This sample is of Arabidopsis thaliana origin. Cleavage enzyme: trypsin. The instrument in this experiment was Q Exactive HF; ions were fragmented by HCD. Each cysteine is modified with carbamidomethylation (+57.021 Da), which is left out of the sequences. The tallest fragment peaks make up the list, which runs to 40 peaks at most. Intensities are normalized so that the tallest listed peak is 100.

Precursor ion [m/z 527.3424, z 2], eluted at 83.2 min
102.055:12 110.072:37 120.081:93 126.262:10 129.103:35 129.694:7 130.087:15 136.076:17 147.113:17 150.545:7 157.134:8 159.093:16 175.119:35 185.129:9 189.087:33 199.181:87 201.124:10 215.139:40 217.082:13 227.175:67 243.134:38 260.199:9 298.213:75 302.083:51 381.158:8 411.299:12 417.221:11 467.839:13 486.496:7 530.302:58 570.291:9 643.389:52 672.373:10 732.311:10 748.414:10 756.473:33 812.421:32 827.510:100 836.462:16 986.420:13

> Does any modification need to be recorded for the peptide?
None to report.

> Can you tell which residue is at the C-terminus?
Arginine (R)

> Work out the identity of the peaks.
175.119	y(1)
417.221	y(3)
530.302	y(4)
643.389	y(5)
756.473	y(6)
827.510	y(7)
227.175	b(2)
298.213	b(3)
411.299	b(4)
199.181	a(2)
157.134	int(LA-CO)
185.129	int(LA)

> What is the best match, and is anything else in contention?
- ILALLIQNR | secure, 99%